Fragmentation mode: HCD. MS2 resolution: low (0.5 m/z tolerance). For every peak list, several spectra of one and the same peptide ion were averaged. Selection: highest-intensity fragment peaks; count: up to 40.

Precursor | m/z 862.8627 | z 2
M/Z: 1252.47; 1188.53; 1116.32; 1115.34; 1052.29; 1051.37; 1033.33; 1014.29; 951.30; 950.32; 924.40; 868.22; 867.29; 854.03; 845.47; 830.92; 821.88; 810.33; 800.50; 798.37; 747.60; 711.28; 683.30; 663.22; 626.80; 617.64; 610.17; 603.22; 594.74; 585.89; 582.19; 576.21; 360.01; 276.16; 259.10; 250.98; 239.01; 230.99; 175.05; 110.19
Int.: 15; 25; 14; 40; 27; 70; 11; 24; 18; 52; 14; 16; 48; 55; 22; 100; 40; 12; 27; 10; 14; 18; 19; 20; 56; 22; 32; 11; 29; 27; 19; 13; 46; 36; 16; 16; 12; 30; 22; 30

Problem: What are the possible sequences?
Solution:
1. DDELHTM[Oxidation]GFSNGETR: very strong

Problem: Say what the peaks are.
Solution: 110.19: immonium H, 175.05: y1, 230.99: b2, 259.10: y2-NH3, 276.16: y2, 360.01: b3, 576.21: y5, 582.19: a5, 610.17: b5, 626.80: y11^2, 663.22: y6, 683.30: y12^2 or a6, 711.28: b6, 810.33: y7, 854.03: precursor-H2O^2, 867.29: y8, 868.22: y8 isotope, 1014.29: y9, 1115.34: y10, 1116.32: y10 isotope, 1252.47: y11

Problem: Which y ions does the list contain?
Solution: y1, y2, y5, y6, y7, y8, y9, y10 and y11.